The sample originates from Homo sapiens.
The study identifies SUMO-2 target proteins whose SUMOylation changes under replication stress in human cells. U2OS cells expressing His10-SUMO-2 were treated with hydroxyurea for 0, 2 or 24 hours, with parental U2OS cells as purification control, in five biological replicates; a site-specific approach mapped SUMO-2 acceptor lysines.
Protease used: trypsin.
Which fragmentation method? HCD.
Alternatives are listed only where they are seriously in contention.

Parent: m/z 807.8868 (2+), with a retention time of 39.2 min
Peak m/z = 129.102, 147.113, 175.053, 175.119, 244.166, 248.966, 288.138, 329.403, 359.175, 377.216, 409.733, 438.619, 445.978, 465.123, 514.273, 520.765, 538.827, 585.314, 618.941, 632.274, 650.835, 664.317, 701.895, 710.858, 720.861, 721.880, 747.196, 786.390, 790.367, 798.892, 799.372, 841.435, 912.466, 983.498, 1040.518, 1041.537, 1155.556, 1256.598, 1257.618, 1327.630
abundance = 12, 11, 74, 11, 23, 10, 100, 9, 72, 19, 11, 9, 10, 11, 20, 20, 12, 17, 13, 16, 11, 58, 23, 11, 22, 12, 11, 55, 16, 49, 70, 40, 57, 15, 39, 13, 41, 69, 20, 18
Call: [+43.0058]-MLATDGAAQQAHTTR
Reliability: 0.99
Modified residues: carbamylation on the N-terminus; Precursor error: +0.6 ppm; Share of listed intensity explained: 73%; Cleavages seen: 12 of 14; Species: Homo sapiens; Residues the ladder does not order: none
Peak labels: 175.119 y1 +R | 377.216 y3 +TT | 514.273 y4 +H | 585.314 y5 +A | 841.435 y7 +QQ | 912.466 y8 +A | 983.498 y9 +A | 1040.518 y10 +G | 520.765 y10++ | 1155.556 y11 +D | 1256.598 y12 +T | 1327.630 y13 +A | 664.317 y13++ | 720.861 y14++ +L | 175.053 b1 +[+43.0058]-M | 288.138 b2 +L | 359.175 b3 +A | 632.274 b6 +TDG | 798.892 p-H2O++ | 799.372 p-NH3++